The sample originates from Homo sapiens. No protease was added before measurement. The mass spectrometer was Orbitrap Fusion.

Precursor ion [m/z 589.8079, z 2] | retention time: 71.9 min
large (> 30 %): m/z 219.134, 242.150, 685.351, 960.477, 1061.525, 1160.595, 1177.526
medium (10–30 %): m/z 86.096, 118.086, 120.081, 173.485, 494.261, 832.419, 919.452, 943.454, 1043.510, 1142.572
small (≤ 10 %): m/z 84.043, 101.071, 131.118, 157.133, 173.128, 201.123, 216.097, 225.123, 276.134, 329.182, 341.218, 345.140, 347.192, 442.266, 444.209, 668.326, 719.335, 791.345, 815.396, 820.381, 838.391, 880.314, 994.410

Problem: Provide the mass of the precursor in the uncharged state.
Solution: Using (m/z − 1.00728) × 2, the mass is 1177.601 Da.

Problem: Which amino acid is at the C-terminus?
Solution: Valine, symbol V.

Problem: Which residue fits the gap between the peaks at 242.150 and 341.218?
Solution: Gap: 99.068 | Match: valine (V) | Residue mass: 99.068

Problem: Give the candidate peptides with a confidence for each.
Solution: LQVTNEFQTV
Estimated probability: 99%

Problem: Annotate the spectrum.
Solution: 84.043 (Imm-E-18), 86.096 (Imm-L/I), 101.071 (Imm-Q), 118.086 (y1), 120.081 (Imm-F), 201.123 (y2-18), 216.097 (internal TN), 219.134 (y2), 225.123 (b2-17), 242.150 (b2), 276.134 (internal FQ), 329.182 (y3-18), 341.218 (b3), 345.140 (internal TNE), 347.192 (y3), 442.266 (b4), 444.209 (internal VTNE), 494.261 (y4), 668.326 (b6-17), 685.351 (b6), 719.335 (y6-18), 815.396 (b7-17), 820.381 (y7-18), 832.419 (b7), 838.391 (y7), 919.452 (y8-18), 943.454 (b8-17), 960.477 (b8), 1043.510 (b9-18), 1061.525 (b9)

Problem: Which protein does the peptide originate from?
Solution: Shugoshin 2 (SGO2, Q562F6), residues 856 to 865.

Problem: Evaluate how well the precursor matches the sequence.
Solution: The mass error is +2.8 ppm, as the calculated m/z is 589.8062.

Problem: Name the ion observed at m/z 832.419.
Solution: The ion observed at m/z 832.419 is b7. It represents the first 7 residues (LQVTNEF), charge 1+.